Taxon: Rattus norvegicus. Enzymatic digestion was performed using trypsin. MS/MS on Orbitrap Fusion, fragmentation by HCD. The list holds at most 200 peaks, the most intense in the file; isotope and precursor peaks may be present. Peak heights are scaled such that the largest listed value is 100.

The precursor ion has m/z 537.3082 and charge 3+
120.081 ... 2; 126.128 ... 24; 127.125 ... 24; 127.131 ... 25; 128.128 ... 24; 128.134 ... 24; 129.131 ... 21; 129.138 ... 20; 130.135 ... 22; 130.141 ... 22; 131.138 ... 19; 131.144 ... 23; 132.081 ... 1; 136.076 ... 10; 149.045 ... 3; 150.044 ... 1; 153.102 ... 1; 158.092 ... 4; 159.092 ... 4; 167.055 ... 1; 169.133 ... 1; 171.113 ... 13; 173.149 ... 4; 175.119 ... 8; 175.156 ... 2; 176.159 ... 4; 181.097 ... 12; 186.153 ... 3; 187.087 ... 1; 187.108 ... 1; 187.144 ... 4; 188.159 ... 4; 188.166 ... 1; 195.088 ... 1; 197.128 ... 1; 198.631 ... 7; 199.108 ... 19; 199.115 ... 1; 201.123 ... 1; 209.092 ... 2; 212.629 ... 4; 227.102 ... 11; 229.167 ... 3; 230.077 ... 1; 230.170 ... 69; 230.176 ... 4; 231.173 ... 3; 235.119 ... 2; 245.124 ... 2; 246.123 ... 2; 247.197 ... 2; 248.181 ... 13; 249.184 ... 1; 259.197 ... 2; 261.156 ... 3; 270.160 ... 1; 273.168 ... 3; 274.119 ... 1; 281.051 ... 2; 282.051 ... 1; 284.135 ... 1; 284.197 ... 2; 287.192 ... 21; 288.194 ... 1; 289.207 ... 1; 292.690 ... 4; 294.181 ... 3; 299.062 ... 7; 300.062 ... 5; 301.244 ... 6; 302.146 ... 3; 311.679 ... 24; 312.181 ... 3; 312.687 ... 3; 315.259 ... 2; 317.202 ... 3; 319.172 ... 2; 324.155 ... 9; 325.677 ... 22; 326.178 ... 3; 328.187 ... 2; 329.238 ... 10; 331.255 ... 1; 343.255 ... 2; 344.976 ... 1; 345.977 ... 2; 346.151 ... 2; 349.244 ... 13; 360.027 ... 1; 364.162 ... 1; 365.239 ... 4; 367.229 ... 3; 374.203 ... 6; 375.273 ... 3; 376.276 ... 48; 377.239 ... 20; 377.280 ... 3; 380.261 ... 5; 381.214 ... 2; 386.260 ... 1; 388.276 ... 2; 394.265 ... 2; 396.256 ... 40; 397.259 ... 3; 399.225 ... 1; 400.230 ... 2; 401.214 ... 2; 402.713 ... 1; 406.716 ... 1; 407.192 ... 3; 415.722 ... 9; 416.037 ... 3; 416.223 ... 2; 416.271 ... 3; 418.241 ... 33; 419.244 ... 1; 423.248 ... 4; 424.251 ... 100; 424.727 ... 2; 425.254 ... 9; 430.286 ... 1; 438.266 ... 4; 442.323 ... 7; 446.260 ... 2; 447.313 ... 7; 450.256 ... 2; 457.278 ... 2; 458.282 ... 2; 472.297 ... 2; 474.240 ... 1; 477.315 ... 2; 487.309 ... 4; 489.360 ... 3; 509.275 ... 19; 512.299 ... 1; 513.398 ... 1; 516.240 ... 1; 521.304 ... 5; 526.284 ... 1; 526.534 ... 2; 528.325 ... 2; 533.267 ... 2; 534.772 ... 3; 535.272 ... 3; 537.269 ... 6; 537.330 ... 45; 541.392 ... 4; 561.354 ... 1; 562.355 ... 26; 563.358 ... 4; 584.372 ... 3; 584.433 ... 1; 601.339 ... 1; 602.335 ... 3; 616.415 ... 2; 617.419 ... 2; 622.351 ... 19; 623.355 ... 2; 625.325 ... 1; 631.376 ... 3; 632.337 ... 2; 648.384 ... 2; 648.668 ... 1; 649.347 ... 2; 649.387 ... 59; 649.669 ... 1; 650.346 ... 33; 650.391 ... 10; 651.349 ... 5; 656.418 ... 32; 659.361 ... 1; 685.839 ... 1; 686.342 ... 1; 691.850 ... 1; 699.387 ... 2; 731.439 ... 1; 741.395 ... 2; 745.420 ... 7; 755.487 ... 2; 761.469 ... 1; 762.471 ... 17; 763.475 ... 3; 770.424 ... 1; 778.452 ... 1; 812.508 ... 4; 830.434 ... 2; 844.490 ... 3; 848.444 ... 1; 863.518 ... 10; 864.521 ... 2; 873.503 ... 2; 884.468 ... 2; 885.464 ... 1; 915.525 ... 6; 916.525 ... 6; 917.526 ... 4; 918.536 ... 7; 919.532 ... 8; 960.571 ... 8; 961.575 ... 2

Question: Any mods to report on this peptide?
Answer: Yep: a TMT 6/10/11-plex tag on the N-terminus and a TMT 6/10/11-plex tag on K10.

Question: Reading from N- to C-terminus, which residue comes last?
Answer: That is lysine (K).

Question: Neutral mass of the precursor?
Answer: By the relation M = (m/z − 1.00728) × 3, M is 1608.903 Da.

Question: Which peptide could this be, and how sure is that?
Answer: (+229.16)-GHPEPTISWK(+229.16)
ID confidence: 0.99

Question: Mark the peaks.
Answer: 424.251: b2+, 230.170: whole tag, 649.387: y3+, 376.276: y1+, 396.256: a2+, 650.346: b4+, 562.355: y2+, 127.131: reporter, 126.128: reporter, 128.128: reporter, 127.125: reporter, 128.134: reporter, 131.144: reporter, 130.135: reporter, 130.141: reporter, 325.677: b4++, 129.131: reporter, 287.192: b1+, 129.138: reporter, 622.351: a4+, 131.138: reporter, 199.108: internal PT, 762.471: y4+, 171.113: internal PT-CO, 181.097: internal PT-H2O, 227.102: internal PE, 863.518: y5+, 650.391: y3+ M+1, 324.155: internal PEP, 415.722: b6-H2O++, 425.254: b2+ M+1, 960.571: y6+, 374.203: b5++, 521.304: b3+, 651.349: b4+ M+1, 159.092: immonium W, 212.629: b2++, 563.358: y2+ M+1, 261.156: b3++, 631.376: y3-H2O+, 377.280: y1+ M+1, 326.178: b4++ M+1, 273.168: y2-NH3++, 763.475: y4+ M+1, 231.173: whole tag M+1, 397.259: a2+ M+1, 235.119: internal HP, 416.223: b6-H2O++ M+1, 623.355: a4+ M+1, 346.151: internal HPE-H2O, 961.575: y6+ M+1, 864.521: y5+ M+1, 259.197: a1+, 424.727: b6++, 246.123: internal SW-CO, 632.337: b4-H2O+, 830.434: b6-H2O+, 209.092: internal PE-H2O, 848.444: b6+, 201.123: internal IS, 274.119: internal SW, 399.225: internal PTIS, 364.162: internal HPE, 288.194: b1+ M+1
Probably co-isolated: (+229.16)-ISGPDANVHLK(+229.16) [z=3] - 430.286: b2+, 487.309: b3+, 489.360: y2+, 699.387: b5+, 770.424: b6+, 884.468: b7+